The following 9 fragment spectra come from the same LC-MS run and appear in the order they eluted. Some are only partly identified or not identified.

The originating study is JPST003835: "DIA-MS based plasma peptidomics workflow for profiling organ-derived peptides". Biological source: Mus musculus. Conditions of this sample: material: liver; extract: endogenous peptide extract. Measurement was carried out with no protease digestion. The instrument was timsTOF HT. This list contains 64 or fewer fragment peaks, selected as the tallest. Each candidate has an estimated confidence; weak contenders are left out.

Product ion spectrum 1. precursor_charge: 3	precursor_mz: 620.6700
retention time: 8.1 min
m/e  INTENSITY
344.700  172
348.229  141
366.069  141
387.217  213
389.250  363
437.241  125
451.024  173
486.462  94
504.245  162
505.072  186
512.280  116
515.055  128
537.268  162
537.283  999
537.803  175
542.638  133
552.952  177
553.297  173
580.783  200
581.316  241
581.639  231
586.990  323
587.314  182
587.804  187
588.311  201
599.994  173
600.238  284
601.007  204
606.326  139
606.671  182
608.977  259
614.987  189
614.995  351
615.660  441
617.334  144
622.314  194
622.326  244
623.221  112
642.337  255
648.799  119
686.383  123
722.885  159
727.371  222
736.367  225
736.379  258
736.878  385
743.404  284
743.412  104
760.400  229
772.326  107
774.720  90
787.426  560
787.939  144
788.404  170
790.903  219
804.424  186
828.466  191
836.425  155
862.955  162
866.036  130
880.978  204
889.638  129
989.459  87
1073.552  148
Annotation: 389.250 [y3], 686.383 [y6], 787.426 [y7], 642.337 [y11++], 880.978 [y15++], 1073.552 [b9], 537.283 [b9++], 587.804 [b10++], 736.379 [b13++], 760.400 [y13-NH3++], 727.371 [b13-H2O++], 614.987 [p-NH3+++], 588.311 [b10++ M+1], 736.878 [b13++ M+1]
Shortlist:
1. VSHPRRQPDTPAELRT	90%
Share of listed intensity explained: 32% | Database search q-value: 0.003 | Organism: Mus musculus

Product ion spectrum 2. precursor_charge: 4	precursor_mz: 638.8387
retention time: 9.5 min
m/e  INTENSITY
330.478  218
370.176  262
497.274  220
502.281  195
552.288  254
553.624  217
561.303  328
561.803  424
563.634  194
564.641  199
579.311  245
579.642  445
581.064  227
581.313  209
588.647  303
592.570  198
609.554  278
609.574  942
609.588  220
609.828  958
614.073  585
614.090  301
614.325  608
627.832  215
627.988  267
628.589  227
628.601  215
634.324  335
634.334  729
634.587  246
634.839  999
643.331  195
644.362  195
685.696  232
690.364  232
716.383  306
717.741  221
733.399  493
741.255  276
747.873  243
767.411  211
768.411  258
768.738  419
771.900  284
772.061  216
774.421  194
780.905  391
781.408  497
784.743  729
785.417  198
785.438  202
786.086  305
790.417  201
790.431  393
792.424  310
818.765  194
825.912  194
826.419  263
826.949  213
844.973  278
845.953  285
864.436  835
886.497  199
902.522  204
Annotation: 370.176 [y3], 902.522 [y7], 644.362 [y10++], 716.383 [y12++], 780.905 [y13++], 563.634 [y14+++], 784.743 [y20+++], 733.399 [b7], 864.436 [b8], 561.303 [b10++], 825.912 [b15++], 588.647 [b16+++], 685.696 [b18+++], 771.900 [y13-H2O++], 552.288 [b10-H2O++], 634.334 [p-H2O++++], 634.587 [p-NH3++++], 561.803 [b10++ M+1], 781.408 [y13++ M+1], 826.419 [b15++ M+1]
Shortlist:
1. TVARYAAMKEGSQEKIYKKHDV	90%
Share of listed intensity explained: 35% | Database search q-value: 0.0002 | Organism: Mus musculus

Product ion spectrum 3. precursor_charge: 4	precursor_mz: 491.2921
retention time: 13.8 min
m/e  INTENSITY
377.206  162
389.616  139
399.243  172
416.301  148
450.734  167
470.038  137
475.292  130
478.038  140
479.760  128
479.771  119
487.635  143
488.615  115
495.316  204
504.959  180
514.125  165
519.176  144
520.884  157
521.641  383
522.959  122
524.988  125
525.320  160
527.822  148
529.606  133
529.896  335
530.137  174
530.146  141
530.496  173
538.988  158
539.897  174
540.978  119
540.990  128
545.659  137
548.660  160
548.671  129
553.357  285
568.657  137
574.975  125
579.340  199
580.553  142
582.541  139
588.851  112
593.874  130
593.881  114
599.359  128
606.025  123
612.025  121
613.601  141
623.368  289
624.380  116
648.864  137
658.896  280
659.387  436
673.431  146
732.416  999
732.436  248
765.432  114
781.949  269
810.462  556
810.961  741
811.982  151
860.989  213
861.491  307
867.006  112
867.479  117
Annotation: 416.301 [y3], 553.357 [y4], 623.368 [y11++], 658.896 [y12++], 732.416 [y13++], 488.615 [y13+++], 781.949 [y14++], 521.641 [y14+++], 810.462 [y15++], 860.989 [y16++], 612.025 [y17+++], 525.320 [b10-H2O++], 765.432 [b15-NH3++], 810.961 [y15++ M+1], 861.491 [y16++ M+1]
Shortlist:
1. KLTGVFAPRPSTGPHKLR	90%
Share of listed intensity explained: 40% | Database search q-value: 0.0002 | Organism: Mus musculus

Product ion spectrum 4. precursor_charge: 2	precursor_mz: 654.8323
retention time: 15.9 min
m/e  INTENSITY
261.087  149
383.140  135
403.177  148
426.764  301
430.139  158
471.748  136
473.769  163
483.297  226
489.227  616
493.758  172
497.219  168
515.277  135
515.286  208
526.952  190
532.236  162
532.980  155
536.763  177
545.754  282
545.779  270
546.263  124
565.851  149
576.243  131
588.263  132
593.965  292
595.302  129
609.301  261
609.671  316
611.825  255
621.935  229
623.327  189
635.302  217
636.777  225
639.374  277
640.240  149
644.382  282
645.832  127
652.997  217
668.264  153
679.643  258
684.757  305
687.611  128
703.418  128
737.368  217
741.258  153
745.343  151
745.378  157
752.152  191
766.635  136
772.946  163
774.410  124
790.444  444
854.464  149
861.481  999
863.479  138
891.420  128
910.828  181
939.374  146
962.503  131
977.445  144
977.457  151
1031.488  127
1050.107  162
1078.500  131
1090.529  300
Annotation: 703.418 [y7], 790.444 [y8], 861.481 [y9], 977.445 [b11], 489.227 [b11++], 1090.529 [b12], 545.779 [b12++], 595.302 [b13++], 536.763 [b12-H2O++], 645.832 [p-H2O++]
Shortlist:
1. SGATMASSRGALVT	90%
Share of listed intensity explained: 25% | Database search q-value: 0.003 | Organism: Mus musculus

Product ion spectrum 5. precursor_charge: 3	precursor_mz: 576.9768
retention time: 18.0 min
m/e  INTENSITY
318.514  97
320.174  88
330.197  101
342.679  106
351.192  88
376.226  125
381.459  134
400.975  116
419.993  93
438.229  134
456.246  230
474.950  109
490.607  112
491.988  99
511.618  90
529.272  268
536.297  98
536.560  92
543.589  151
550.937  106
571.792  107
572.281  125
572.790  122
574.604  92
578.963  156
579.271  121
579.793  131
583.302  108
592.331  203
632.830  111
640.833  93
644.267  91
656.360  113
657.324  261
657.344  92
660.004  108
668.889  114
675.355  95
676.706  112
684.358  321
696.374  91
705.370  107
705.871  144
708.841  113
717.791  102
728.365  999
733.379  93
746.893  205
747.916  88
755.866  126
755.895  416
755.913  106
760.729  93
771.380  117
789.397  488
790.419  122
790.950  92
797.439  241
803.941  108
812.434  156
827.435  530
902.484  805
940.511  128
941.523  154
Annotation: 789.397 [y7], 902.484 [y8], 529.272 [b5], 657.324 [b6], 728.365 [b7], 827.435 [b8], 940.511 [b9], 592.331 [b11++], 705.370 [b13++], 755.895 [b14++], 812.434 [b15++], 656.360 [y6-H2O], 657.344 [y6-NH3], 771.380 [y7-H2O], 696.374 [b13-H2O++], 746.893 [b14-H2O++], 456.246 [internal-KPET], 705.871 [b13++ M+1]
Shortlist:
1. AREATQAVLDKPETLS	99%
Share of listed intensity explained: 50% | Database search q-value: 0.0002 | Organism: Mus musculus

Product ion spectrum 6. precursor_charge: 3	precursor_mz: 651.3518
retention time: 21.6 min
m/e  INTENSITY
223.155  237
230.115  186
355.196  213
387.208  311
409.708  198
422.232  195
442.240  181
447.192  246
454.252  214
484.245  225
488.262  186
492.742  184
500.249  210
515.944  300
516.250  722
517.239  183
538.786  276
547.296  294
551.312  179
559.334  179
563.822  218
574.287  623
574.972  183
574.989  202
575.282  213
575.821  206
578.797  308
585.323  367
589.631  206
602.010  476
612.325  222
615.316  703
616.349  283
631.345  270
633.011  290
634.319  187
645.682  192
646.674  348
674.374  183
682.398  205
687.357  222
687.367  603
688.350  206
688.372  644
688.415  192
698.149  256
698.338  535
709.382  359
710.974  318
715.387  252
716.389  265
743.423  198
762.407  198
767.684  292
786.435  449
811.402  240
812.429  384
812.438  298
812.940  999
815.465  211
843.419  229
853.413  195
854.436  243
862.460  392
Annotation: 447.192 [y3], 484.245 [y8++], 812.438 [y15++], 230.115 [b3], 716.389 [b8], 815.465 [b9], 674.374 [y12-NH3++], 688.372 [b15-NH3++], 812.940 [b17-H2O++], 645.682 [p-NH3+++]
Shortlist:
1. GTAVTSAKVAVNGVHLHYQ	90%
Share of listed intensity explained: 18% | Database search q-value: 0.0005 | Organism: Mus musculus

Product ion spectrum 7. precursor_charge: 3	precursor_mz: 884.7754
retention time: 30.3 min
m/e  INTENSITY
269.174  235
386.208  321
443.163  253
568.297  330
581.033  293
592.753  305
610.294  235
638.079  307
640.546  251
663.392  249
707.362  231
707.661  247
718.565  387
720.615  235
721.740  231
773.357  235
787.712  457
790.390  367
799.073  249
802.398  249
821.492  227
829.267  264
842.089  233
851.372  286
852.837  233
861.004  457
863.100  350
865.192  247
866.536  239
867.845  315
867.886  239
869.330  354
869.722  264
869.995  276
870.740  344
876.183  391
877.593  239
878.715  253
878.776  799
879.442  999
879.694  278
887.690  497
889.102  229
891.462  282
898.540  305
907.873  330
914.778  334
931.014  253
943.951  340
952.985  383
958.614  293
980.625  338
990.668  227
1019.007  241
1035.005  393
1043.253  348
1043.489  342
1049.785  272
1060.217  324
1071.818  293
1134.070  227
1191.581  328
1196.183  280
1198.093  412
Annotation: 802.398 [y13++], 952.985 [y16++], 1134.070 [y19++], 1198.093 [y20++], 386.208 [b3], 707.362 [b13-NH3++], 878.776 [p-H2O+++]
Shortlist:
1. EKQAQYLGMPINGPFKPDHYRY	60%

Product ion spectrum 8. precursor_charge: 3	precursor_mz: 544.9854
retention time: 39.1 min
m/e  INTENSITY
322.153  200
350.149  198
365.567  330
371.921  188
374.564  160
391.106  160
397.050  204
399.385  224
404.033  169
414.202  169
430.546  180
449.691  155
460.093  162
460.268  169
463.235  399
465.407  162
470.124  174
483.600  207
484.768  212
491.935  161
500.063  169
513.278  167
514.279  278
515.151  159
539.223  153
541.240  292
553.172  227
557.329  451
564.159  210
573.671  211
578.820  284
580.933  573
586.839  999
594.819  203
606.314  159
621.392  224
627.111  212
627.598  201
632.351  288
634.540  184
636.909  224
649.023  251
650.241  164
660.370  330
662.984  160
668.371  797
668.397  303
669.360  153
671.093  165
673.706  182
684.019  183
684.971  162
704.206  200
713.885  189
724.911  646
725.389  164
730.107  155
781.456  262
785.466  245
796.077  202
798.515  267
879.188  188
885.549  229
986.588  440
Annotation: 557.329 [y5], 798.515 [y7], 885.549 [y8], 986.588 [y9], 586.839 [y10++], 668.371 [y11++], 724.911 [y12++], 781.456 [y13++], 668.397 [y6-NH3], 578.820 [b10-NH3++], 463.235 [internal-LYW]
Shortlist:
1. ALLYWTSLKPEKAL	99%
Share of listed intensity explained: 32% | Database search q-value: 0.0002

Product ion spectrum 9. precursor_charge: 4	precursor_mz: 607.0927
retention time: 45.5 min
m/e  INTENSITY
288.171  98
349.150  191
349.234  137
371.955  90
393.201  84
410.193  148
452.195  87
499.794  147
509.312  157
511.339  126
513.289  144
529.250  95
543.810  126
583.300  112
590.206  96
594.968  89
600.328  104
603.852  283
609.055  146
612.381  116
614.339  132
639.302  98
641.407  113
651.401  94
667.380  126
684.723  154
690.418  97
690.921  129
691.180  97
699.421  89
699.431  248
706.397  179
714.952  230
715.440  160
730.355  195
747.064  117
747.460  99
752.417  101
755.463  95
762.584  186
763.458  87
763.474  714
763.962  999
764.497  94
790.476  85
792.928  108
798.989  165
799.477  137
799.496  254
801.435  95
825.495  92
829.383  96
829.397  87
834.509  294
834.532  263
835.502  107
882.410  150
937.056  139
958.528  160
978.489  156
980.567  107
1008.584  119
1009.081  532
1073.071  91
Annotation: 511.339 [y8++], 641.407 [y10++], 714.952 [y11++], 763.474 [y12++], 509.312 [y12+++], 798.989 [y13++], 834.509 [y14++], 1008.584 [y18++], 829.383 [b8], 790.476 [y13-NH3++], 882.410 [b9-H2O], 349.150 [internal-FGSG], 799.496 [y13++ M+1]
Shortlist:
1. VYFGSGFAAPFFIVRHQLLKK	90%
Share of listed intensity explained: 26% | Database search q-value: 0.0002 | Organism: Mus musculus